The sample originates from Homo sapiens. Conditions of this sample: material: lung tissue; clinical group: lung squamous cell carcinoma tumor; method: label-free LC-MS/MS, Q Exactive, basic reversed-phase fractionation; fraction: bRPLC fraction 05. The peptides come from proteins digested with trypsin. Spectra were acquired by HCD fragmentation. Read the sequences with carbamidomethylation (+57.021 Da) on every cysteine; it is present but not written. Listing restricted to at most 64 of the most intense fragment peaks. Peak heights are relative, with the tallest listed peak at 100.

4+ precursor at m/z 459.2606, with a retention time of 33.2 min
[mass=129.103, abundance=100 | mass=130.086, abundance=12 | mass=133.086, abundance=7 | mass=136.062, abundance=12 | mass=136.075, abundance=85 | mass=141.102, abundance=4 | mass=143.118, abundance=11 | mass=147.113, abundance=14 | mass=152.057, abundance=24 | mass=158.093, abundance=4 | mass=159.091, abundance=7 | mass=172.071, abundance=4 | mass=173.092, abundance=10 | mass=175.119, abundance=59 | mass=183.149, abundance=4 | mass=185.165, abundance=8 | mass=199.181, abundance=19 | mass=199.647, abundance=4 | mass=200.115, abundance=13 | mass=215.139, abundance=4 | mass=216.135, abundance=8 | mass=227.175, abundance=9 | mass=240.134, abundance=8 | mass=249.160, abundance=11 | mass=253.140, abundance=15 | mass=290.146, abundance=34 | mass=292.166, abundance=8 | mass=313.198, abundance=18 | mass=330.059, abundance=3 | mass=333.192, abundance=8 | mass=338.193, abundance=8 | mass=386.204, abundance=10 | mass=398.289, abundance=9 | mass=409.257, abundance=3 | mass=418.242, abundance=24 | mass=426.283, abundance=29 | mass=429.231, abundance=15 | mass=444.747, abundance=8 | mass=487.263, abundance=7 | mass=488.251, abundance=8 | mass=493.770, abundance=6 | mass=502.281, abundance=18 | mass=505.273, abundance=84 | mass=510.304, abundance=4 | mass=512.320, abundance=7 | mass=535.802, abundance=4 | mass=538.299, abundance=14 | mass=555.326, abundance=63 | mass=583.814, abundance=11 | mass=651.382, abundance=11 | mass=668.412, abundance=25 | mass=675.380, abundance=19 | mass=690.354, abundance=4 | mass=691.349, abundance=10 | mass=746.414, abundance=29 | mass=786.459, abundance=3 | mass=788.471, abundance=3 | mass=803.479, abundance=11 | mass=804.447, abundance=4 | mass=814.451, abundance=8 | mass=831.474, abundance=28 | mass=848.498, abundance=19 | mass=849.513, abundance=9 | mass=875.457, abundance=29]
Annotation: 136.08 -> immonium Y, 158.09 -> y1-NH3, 175.12 -> y1, 199.18 -> int(LI-CO), 200.12 -> b1, 216.14 -> int(SK), 227.18 -> int(LI), 253.14 -> y4++, 290.15 -> y2, 292.17 -> int(YK), 313.20 -> b2, 338.19 -> y6++, 386.20 -> int(KEAG), 398.29 -> a3, 409.26 -> b3-NH3, 418.24 -> y3, 426.28 -> b3, 429.23 -> y8-H2O++, 487.26 -> y4-H2O, 488.25 -> y4-NH3, 493.77 -> y9-NH3++, 502.28 -> y9++, 505.27 -> y4, 535.80 -> b8-H2O++, 538.30 -> b4-NH3, 555.33 -> b4, 583.81 -> y10++, 651.38 -> b5-NH3, 668.41 -> b5, 675.38 -> y6, 746.41 -> y7, 803.48 -> a6, 814.45 -> b6-NH3, 831.47 -> b6, 875.46 -> y8
Putative IDs: {"[Carbamyl]-RLIELYKEAGISKDR": "firm, 99%"}
Modified residues: carbamylation on the N-terminus
Elemental formula: C80H136N24O25
Intensity explained: 70%
Cleavages seen: 13 of 14
Protein match: Transaldolase (TALDO1, P37837)
Location: 124-138
Observed mass: 1833.013 Da
Stretches of unproven order: G10-I11